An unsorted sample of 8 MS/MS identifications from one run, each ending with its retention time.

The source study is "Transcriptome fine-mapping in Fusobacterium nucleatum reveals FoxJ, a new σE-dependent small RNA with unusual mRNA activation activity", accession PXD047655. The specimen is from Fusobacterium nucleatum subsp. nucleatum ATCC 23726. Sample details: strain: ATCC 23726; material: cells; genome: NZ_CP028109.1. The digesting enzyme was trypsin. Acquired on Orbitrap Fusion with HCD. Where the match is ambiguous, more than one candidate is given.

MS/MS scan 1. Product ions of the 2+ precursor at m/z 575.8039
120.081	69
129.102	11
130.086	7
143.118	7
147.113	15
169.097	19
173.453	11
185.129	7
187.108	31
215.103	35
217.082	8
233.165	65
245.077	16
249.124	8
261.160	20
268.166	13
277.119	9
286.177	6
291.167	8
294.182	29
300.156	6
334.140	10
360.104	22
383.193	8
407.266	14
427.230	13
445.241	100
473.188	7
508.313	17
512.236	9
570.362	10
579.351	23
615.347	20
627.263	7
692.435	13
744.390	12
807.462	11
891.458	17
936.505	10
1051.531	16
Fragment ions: 147.11 -> y1 +K, 294.18 -> y2 +F, 407.27 -> y3 +L, 508.31 -> y4 +T, 579.35 -> y5 +A, 692.44 -> y6 +I, 807.46 -> y7 +D, 936.51 -> y8 +E, 1051.53 -> y9 +D, 215.10 -> b2 +VD, 129.10 -> y1-H2O, 130.09 -> y1-NH3, 187.11 -> a2, 268.17 -> internal-IAT-H2O, 286.18 -> internal-IAT, 300.16 -> internal-DIA, 360.10 -> internal-DED, 473.19 -> internal-DEDI, 120.08 -> immonium F
Best candidate: VDEDIATLFK
ID confidence: very strong
Probably co-isolated: FLFEGLPGSGK (2+, m/z 576.31): 261.16 -> b2, 291.17 -> y3, 445.24 -> y5, 615.35 -> y7, 744.39 -> y8, 891.46 -> y9
Retention time: 95.2 min

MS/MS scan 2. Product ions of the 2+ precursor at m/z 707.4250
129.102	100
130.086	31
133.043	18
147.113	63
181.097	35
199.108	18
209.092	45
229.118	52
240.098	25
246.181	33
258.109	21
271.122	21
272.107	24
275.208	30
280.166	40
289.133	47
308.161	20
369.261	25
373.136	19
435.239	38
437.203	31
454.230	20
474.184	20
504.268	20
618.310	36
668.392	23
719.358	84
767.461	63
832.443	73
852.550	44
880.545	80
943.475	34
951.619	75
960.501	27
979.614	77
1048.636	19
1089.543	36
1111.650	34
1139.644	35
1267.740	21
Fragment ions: 147.11 -> y1 +K, 275.21 -> y2 +K, 435.24 -> y3 +C[Carbamidomethyl], 369.26 -> b3 +VIR, 668.39 -> b6 +PAM, 767.46 -> b7 +V, 880.55 -> b8 +I, 979.61 -> b9 +V, 1139.64 -> b10 +C[Carbamidomethyl], 1267.74 -> b11 +K, 129.10 -> y1-H2O, 130.09 -> y1-NH3, 852.55 -> a8, 951.62 -> a9, 1111.65 -> a10, 133.04 -> immonium C(cam)
Best candidate: VIRPAMVIVC[Carbamidomethyl]KK
ID confidence: very strong
Probably co-isolated: EPVEQLTNEEVK (2+, m/z 707.86): 246.18 -> y2, 504.27 -> y4, 618.31 -> y5, 719.36 -> y6, 832.44 -> y7, 960.50 -> y8, 1089.54 -> y9
Retention time: 58.2 min

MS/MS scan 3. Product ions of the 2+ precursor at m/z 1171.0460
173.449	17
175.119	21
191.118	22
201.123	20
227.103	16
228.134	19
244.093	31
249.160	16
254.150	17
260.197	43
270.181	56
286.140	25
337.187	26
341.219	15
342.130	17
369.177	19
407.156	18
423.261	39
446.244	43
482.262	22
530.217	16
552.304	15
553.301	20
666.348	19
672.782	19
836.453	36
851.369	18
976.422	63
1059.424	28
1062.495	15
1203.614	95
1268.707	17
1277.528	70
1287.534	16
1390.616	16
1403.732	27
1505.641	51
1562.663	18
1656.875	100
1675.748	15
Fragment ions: 260.20 -> y2 +LK, 423.26 -> y3 +Y, 552.30 -> y4 +E, 666.35 -> y5 +N, 836.45 -> y7 +GL, 976.42 -> b8, 1277.53 -> b10 +WD, 1390.62 -> b11 +I, 1505.64 -> b12 +D, 1562.66 -> b13 +G, 1675.75 -> b14 +L, 191.12 -> a2, 286.14 -> internal-IDG, 407.16 -> internal-NEY
Best candidate: FAPEMREDWDIDGLNEYLK
ID confidence: very strong
Probably co-isolated: GVLIATEPGVTVPYALNNLQDR (2+, m/z 1170.63): 175.12 -> y1, 270.18 -> b3, 1203.61 -> y10, 1403.73 -> y12, 1656.88 -> y15
Retention time: 107.1 min

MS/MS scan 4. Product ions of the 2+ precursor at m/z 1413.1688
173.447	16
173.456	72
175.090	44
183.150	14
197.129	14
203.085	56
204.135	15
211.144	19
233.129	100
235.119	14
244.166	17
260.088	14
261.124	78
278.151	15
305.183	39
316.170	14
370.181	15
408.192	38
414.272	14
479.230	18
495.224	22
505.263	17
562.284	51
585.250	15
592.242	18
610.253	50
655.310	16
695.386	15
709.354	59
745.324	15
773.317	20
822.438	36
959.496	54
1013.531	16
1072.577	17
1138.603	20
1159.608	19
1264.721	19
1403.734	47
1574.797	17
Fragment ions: 204.14 -> y2 +GK, 305.18 -> y3 +T, 505.26 -> y5 +AE, 562.28 -> y6 +G, 709.35 -> y7 +F, 822.44 -> y8 +L, 959.50 -> y9 +H, 1072.58 -> y10 +L, 1159.61 -> y11 +S, 1403.73 -> y13 +PF, 1574.80 -> y15 +GN, 203.09 -> b2 +AM, 316.17 -> b3 +L, 175.09 -> a2, 183.15 -> internal-LP-CO, 211.14 -> internal-LP, 233.13 -> internal-PY-CO, 261.12 -> internal-PY, 408.19 -> internal-PYF, 495.22 -> internal-PYFS, 610.25 -> internal-PYFSD, 695.39 -> internal-PFSLHL, 773.32 -> internal-PYFSDY
Best candidate: AMLPYFSDYYGNPFSLHLFGAETGK
ID confidence: very strong
Retention time: 129.8 min

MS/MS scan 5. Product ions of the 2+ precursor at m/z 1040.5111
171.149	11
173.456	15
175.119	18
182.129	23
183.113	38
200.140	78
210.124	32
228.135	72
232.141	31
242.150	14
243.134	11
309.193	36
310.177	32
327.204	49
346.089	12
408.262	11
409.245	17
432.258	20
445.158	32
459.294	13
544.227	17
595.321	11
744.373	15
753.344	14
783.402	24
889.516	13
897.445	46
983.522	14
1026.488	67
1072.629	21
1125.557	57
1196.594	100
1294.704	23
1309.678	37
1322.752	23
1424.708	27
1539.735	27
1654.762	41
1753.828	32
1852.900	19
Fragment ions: 175.12 -> y1 +R, 232.14 -> y2 +G, 432.26 -> y4 +TV, 595.32 -> y5 +Y, 783.40 -> y7 +ST, 897.45 -> y8 +N, 1026.49 -> y9 +E, 1125.56 -> y10 +V, 1196.59 -> y11 +A, 1309.68 -> y12 +I, 1424.71 -> y13 +D, 1539.74 -> y14 +D, 1654.76 -> y15 +D, 1753.83 -> y16 +V, 1852.90 -> y17 +V, 228.14 -> b2 +QV, 327.20 -> b3 +V, 210.12 -> b2-H2O, 309.19 -> b3-H2O, 310.18 -> b3-NH3, 408.26 -> b4-H2O, 409.25 -> b4-NH3, 753.34 -> b7-H2O, 200.14 -> a2, 346.09 -> internal-DDD, 445.16 -> internal-VDDD
Best candidate: QVVVDDDIAVENSTYTVGR
ID confidence: very strong
Retention time: 78.7 min

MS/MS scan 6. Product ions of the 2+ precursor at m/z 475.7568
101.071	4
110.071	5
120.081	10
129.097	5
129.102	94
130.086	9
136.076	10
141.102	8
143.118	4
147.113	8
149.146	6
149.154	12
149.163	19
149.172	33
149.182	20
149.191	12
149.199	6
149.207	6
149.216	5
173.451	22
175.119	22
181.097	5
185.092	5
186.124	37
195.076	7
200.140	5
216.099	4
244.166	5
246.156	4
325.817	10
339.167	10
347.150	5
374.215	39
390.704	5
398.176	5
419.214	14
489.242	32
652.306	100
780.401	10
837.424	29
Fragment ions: 175.12 -> y1 +R, 246.16 -> y2 +A, 374.22 -> y3 +Q, 489.24 -> y4 +D, 652.31 -> y5 +Y, 780.40 -> y6 +K, 390.70 -> y6²⁺, 837.42 -> y7 +G, 419.21 -> y7²⁺, 143.12 -> a2, 186.12 -> internal-GK, 101.07 -> immonium Q, 136.08 -> immonium Y
Best candidate: LGKYDQAR
ID confidence: very strong
Retention time: 26.5 min

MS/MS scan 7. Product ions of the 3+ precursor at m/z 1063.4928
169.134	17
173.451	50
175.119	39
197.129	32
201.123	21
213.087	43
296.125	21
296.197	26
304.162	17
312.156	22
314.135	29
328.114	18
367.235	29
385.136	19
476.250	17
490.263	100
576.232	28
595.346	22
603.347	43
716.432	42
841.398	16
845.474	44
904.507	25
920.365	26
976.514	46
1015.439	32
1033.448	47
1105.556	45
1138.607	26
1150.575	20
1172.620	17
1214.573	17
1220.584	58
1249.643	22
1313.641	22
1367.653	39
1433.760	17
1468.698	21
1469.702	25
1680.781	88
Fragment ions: 175.12 -> y1 +R, 304.16 -> y2 +E, 490.26 -> y4 +SV, 603.35 -> y5 +I, 716.43 -> y6 +L, 845.47 -> y7 +E, 976.51 -> y8 +M, 1105.56 -> y9 +E, 1220.58 -> y10 +D, 1367.65 -> y11 +F, 1468.70 -> y12 +T, 1680.78 -> y14 +PD, 920.37 -> b9, 1033.45 -> b10 +L, 1015.44 -> b10-H2O, 201.12 -> internal-IS, 213.09 -> internal-PD, 296.13 -> internal-PDT-H2O, 314.14 -> internal-PDT, 328.11 -> internal-PDD, 385.14 -> internal-GPDD, 476.25 -> internal-IQAY, 576.23 -> internal-PDTFD, 1469.70 -> y12+i
Best candidate: TGTEFGPDDLIQAYPDTFDEMELISVER
ID confidence: very strong
Retention time: 129.3 min

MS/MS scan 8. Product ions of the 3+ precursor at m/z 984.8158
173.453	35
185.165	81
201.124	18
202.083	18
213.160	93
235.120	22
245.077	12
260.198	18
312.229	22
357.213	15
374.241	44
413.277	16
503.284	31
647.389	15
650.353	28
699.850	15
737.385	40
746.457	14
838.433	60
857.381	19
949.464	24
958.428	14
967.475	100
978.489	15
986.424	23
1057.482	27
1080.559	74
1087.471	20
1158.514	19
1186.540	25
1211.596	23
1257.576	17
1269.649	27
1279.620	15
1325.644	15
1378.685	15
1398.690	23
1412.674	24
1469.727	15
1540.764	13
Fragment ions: 260.20 -> y2 +LK, 374.24 -> y3 +N, 503.28 -> y4 +E, 650.35 -> y5 +F, 737.39 -> y6 +S, 838.43 -> y7 +T, 967.48 -> y8 +E, 1080.56 -> y9 +I, 1211.60 -> y10 +M, 1325.64 -> y11 +N, 1412.67 -> y12 +S, 213.16 -> b2 +VL, 312.23 -> b3 +V, 413.28 -> b4 +T, 647.39 -> b6 +PH, 746.46 -> b7 +V, 1269.65 -> b12, 1398.69 -> b13 +E, 699.85 -> b13²⁺, 1469.73 -> b14 +A, 1540.76 -> b15 +A, 357.21 -> y3-NH3, 949.46 -> y8-H2O, 185.17 -> a2, 201.12 -> internal-VT, 202.08 -> internal-SN, 235.12 -> internal-PH, 245.08 -> internal-DE
Best candidate: VLVTPHVGSYTDEAASNMIETSFENLK
ID confidence: very strong
Retention time: 109.6 min